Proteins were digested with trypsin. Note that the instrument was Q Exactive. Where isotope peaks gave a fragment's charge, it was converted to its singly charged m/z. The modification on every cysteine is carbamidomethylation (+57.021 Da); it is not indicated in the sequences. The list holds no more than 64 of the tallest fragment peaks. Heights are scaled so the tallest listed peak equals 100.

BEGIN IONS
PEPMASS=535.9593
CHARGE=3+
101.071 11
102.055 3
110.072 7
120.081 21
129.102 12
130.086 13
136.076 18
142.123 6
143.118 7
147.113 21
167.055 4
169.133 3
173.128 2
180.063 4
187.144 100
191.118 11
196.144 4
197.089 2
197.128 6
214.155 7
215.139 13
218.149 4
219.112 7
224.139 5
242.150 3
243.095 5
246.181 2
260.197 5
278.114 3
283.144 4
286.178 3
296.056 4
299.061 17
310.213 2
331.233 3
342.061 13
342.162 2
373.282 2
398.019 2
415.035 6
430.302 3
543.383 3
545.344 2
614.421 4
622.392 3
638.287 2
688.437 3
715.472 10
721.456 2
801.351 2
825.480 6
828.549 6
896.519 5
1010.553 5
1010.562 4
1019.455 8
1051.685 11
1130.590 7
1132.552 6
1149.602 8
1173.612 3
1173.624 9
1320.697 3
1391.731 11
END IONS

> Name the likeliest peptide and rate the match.
TIAFYNAHSLDLIK - high, 99%

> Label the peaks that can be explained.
[(110.072, "Imm-H"), (120.081, "Imm-F"), (129.102, "y(1)-H2O"), (130.086, "y(1)-NH3"), (136.076, "Imm-Y"), (147.113, "y(1)"), (187.144, "y(3)^2+"), (191.118, "internal AF-CO"), (197.128, "b(2)-H2O"), (215.139, "b(2)"), (219.112, "internal AF"), (260.197, "y(2)"), (278.114, "internal YN"), (286.178, "b(3)"), (373.282, "y(3)"), (825.480, "y(7)"), (896.519, "y(8)"), (1010.562, "y(9)"), (1173.624, "y(10)"), (1320.697, "y(11)"), (1391.731, "y(12)")]